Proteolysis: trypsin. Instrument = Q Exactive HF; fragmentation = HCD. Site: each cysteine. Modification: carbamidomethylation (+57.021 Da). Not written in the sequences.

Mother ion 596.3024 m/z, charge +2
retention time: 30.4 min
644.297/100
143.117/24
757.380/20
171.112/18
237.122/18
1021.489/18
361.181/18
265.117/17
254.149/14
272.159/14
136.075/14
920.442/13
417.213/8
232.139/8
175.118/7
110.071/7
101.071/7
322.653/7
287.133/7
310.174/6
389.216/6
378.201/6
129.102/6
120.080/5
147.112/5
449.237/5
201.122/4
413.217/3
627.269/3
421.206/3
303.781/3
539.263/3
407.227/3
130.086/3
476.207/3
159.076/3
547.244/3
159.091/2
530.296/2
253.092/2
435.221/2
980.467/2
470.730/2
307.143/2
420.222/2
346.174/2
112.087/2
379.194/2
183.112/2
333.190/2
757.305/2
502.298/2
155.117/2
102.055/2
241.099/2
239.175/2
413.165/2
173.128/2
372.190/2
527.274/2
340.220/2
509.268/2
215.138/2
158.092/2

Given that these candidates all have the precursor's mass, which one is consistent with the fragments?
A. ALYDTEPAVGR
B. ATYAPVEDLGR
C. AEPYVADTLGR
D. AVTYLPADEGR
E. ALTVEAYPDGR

Answer: D
Matched b and y ions: 2 for A, 2 for B, 2 for C, 14 for D and 2 for E.

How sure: 99%
Peak identities:
644.297  y6+
143.117  a2+
757.380  y7+
171.112  b2+
1021.489  y9+
361.181  y3+
265.117  y5-H2O++
254.149  b3-H2O+
272.159  b3+
136.075  imm. Y
920.442  y8+
417.213  b4-H2O+
232.139  y2+
175.118  y1+
322.653  y6++
378.201  internal TYL
201.122  internal VT
627.269  y6-NH3+
407.227  a4+
476.207  y4+
547.244  y5+
530.296  b5-H2O+
435.221  b4+
112.087  imm. R-NH3
379.194  y7++
183.112  internal VT-H2O
102.055  imm. E
413.165  internal PADE
173.128  internal VT-CO
158.092  y1-NH3+